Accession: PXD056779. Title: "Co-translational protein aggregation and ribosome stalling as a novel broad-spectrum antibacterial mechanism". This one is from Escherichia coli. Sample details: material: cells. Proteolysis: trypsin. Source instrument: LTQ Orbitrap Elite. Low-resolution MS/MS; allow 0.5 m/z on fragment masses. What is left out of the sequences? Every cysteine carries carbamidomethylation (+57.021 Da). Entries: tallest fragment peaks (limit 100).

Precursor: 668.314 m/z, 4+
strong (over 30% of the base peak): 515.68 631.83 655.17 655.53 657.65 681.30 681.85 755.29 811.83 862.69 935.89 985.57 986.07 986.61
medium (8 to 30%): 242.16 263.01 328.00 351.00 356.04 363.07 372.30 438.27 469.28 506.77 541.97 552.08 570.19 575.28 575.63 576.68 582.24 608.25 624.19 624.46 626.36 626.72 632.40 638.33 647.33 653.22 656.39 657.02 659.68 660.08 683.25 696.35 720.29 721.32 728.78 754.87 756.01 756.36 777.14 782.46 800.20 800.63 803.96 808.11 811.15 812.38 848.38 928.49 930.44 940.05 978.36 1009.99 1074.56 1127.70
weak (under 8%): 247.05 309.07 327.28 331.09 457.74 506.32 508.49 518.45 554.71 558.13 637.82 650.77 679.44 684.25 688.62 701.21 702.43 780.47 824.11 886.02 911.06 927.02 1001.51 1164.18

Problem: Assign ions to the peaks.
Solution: 331.09: y2, 631.83: y10^2, 681.30: y11^2, 755.29: y12^2, 811.83: y13^2, 862.69: y14^2, 935.89: y15^2, 624.46: y15^3, 985.57: y16^2, 657.65: y16^3, 824.11: y21^3, 701.21: b7, 800.20: b8, 655.17: b12^2, 780.47: y6-H2O, 927.02: y15-H2O^2, 570.19: b6-H2O, 683.25: b7-H2O, 782.46: b8-H2O, 930.44: b9-NH3

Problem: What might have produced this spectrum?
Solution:
* EAGDNTIVFTNFVDFDSSWGHRR, 0.99

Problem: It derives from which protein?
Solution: Phosphopentomutase (deoB, P0A6K8), residues 291 to 313.

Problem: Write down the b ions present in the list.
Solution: b7, b8 and b12.

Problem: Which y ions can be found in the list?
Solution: y2, y10, y11, y12, y13, y14, y15, y16 and y21.

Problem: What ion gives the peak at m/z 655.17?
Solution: m/z 655.17 is b12^2: the first 12 residues (EAGDNTIVFTNF), charge 2+.